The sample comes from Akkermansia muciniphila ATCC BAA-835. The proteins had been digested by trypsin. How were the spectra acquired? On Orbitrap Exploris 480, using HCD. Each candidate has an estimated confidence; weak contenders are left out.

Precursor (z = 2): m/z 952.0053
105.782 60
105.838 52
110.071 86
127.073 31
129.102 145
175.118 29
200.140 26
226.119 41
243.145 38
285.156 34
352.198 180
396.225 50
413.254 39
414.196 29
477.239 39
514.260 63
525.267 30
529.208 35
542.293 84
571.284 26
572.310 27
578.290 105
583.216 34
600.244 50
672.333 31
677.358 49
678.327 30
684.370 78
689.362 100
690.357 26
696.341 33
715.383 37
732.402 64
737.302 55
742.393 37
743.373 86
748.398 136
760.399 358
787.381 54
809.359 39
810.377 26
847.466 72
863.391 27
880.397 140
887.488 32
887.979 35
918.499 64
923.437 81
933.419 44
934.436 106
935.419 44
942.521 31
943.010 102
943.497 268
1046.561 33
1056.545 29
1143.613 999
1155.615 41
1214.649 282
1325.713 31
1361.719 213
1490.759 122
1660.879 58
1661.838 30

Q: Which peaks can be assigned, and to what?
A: 175.12 -> y1, 477.24 -> y5, 578.29 -> y6, 677.36 -> y7, 748.40 -> y8, 847.47 -> y9, 918.50 -> y10, 1046.56 -> y11, 1143.61 -> y12, 572.31 -> y12++, 1214.65 -> y13, 1361.72 -> y14, 1490.76 -> y15, 1660.88 -> y17, 243.15 -> b2, 413.25 -> b4, 542.29 -> b5, 689.36 -> b6, 760.40 -> b7, 1056.55 -> b10, 1155.62 -> b11, 1325.71 -> b13, 742.39 -> b15++, 226.12 -> b2-NH3, 396.23 -> b4-NH3, 525.27 -> b5-NH3, 672.33 -> b6-NH3, 743.37 -> b7-NH3, 732.40 -> a7, 943.50 -> precursor-NH3++, 285.16 -> NGL internal, 414.20 -> NGLE internal

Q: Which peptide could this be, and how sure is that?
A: {"KNGLEFAPQAVAVTGTGSR": "99%"}

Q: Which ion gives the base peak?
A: Ion y12 is the peak at m/z 1143.613: the last 12 residues (PQAVAVTGTGSR), charge 1+.